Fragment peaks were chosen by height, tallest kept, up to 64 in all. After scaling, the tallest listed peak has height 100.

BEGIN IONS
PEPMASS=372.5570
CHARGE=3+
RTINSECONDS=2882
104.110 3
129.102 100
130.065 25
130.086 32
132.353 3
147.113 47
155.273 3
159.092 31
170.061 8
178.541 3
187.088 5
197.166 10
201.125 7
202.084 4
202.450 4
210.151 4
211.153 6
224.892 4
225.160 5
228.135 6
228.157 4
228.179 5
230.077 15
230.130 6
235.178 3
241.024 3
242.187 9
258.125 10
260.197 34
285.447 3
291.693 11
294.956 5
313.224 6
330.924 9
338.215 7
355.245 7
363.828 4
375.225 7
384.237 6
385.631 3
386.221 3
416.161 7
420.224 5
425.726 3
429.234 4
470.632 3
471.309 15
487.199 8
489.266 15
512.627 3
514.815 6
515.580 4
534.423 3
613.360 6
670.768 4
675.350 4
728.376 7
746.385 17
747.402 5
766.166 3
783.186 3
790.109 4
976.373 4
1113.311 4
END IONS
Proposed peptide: KLKAWNDIK
Probability: 0.99
Mods: none | Calculated mass: 1114.6499 Da | Error: -0.6 ppm | Explained intensity: 55% | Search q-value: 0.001 | Order taken from the database: K1-L2
Ions assigned:
129.102 → y1-H2O
130.086 → y1-NH3
147.113 → y1
159.092 → immonium W
225.160 → b2-NH3
242.187 → b2
260.197 → y2
313.224 → int. LKA
375.225 → y3
386.221 → int. KAW
416.161 → int. WND
420.224 → b7-NH3(2+)
429.234 → y7-NH3(2+)
489.266 → y4
675.350 → y5
728.376 → y6-H2O
746.385 → y6

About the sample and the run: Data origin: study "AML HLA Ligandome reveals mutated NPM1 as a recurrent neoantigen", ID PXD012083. This sample is of Homo sapiens origin. The study profiles HLA class I and class II (HLA-DR) ligandomes of primary acute myeloid leukemia tumor samples and two AML cell lines to look for endogenous neoantigens from recurrent shared mutations such as NPM1. Thirteen patient PBMC samples were each measured three times with complementary acquisition methods on an Orbitrap Elite, and the cell lines were measured on a Fusion Lumos. Experimental condition: material: peripheral blood mononuclear cells; clinical group: acute myeloid leukemia; extract: HLA-bound peptides (immunoprecipitation). Protease: none. Precursors were fragmented using HCD.